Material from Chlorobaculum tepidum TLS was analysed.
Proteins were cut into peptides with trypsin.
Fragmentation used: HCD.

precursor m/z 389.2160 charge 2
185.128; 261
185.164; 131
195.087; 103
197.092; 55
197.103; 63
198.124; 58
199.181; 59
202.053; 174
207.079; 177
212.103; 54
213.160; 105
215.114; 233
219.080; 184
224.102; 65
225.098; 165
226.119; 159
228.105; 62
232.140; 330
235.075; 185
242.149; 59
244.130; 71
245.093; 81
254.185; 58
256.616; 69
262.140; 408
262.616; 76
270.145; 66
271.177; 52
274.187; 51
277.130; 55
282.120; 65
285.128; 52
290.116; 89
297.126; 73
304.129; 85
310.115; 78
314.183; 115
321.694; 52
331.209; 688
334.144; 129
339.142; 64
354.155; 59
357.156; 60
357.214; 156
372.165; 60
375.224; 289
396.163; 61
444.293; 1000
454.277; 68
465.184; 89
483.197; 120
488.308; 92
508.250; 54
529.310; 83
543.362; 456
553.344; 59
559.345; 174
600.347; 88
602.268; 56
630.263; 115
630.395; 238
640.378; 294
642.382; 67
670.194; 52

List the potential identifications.
M(+15.99)SVLVGR
Estimated probability: 0.98

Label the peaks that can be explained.
444.293: y4, 331.209: y3, 543.362: y5, 232.140: y2, 630.395: y6, 215.114: y2-NH3, 235.075: b2, 207.079: a2, 334.144: b3, 314.183: y3-NH3, 270.145: b3-CH4SO

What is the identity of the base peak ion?
The peak at m/z 444.293 is y4: the last 4 residues (LVGR), charge 1+.

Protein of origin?
Thioredoxin peroxidase (CT1492, Q8KCD0), residues 1 to 7.